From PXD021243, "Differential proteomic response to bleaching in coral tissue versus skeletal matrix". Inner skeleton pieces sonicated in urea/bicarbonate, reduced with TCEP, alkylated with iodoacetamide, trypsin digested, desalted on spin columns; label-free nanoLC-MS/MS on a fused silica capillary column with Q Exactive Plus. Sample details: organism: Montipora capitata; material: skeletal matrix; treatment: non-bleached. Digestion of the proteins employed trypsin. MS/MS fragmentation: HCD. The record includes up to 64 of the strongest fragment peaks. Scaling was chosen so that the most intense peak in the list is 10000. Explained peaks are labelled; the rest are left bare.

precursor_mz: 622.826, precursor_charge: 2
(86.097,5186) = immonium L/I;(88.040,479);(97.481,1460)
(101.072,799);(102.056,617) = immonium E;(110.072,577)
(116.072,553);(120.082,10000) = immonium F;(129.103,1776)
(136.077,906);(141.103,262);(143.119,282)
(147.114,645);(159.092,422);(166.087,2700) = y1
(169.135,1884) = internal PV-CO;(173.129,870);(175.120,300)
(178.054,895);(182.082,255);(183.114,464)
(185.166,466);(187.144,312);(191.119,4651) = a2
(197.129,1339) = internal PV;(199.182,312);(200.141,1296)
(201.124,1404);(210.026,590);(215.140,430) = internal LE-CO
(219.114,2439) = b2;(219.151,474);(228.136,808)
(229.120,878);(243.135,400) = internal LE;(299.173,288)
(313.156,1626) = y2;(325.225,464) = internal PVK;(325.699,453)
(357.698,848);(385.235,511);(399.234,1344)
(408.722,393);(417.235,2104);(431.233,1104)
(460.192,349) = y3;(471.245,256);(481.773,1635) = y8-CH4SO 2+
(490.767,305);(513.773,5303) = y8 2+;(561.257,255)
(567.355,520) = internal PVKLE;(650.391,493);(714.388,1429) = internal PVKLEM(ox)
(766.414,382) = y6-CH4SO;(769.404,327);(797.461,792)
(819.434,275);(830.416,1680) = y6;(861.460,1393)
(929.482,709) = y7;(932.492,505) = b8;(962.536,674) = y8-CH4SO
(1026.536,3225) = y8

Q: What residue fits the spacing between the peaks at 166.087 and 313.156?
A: Gap 147.069: phenylalanine (F), residue mass 147.068.

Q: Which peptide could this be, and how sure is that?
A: FAPVKLEM(ox)FF
Certainty: 0.99